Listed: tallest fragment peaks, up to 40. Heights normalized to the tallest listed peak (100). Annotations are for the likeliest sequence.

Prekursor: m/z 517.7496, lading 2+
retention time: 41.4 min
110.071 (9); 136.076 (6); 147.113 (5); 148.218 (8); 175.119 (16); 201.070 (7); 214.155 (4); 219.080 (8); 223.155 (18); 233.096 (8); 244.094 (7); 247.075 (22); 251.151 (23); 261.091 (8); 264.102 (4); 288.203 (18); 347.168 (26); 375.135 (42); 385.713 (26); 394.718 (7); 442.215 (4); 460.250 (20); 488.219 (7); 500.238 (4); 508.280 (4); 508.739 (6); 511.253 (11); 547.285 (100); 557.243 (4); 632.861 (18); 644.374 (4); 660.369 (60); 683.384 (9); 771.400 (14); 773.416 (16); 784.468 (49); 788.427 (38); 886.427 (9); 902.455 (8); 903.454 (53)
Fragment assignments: 175.119 -> y1+ | 219.080 -> a2+ | 244.094 -> internal DQ | 247.075 -> b2+ | 347.168 -> y3+ | 375.135 -> b3+ | 385.713 -> y7-H2O++ | 394.718 -> y7++ | 460.250 -> y4+ | 488.219 -> b4+ | 547.285 -> y5+ | 557.243 -> b5-H2O+ | 660.369 -> y6+ | 771.400 -> y7-NH3+ | 788.427 -> y7+ | 886.427 -> y8-NH3+ | 903.454 -> y8+
Likeliest peptide: MDQLSLGDR
ID confidence: very high, 99%
Formula: C41H71N13O16S
Precursor mass error: -1.5 ppm
Cleavages seen: 7 of 8
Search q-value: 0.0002
Taxon: Rhodotorula toruloides
Residues the ladder does not order: G7-D8

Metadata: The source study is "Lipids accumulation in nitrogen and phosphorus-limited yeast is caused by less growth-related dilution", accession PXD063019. Organisms in this study: Yarrowia lipolytica and Rhodotorula toruloides. Experimental condition: strain: IFO0880; material: cells; method: label-free data-dependent acquisition, Orbitrap Fusion Lumos. Digestion: trypsin. The fragments were produced by HCD.